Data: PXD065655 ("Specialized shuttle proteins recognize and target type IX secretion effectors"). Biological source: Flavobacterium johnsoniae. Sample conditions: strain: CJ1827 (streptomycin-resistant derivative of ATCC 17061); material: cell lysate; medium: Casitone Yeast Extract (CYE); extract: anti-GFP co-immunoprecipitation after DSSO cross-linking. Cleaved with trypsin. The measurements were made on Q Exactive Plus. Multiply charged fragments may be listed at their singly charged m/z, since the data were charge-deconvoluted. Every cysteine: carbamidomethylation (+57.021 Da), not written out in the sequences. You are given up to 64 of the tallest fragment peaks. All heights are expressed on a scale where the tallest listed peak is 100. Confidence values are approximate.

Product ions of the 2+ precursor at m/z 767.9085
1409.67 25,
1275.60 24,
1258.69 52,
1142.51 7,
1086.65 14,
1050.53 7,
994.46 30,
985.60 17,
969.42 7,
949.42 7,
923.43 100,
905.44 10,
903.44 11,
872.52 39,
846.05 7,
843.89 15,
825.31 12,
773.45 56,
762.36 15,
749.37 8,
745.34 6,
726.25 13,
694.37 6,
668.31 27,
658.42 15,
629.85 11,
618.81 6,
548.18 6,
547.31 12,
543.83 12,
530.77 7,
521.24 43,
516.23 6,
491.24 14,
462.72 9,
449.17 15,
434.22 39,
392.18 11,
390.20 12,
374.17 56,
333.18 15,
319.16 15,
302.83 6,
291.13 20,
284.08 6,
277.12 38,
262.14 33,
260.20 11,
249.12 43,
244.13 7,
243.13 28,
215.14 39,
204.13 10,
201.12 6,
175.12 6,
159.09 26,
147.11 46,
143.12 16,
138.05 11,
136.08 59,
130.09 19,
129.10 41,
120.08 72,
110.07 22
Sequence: FEGDTLVN(deam)RIELK (secure)
Elemental formula: C68H111N17O23
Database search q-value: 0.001
Species: Aequorea victoria
Assigned peaks:
m/z 120.08: immonium F
m/z 129.10: y1-H2O+
m/z 130.09: y1-NH3+
m/z 147.11: y1+
m/z 249.12: a2+
m/z 260.20: y2+
m/z 277.12: b2+
m/z 449.17: b4+
m/z 543.83: y9++
m/z 629.85: y11++
m/z 658.42: y5+
m/z 694.37: y12++
m/z 762.36: b7+
m/z 773.45: y6+
m/z 872.52: y7+
m/z 985.60: y8+
m/z 1086.65: y9+
m/z 1258.69: y11+
m/z 1275.60: b11+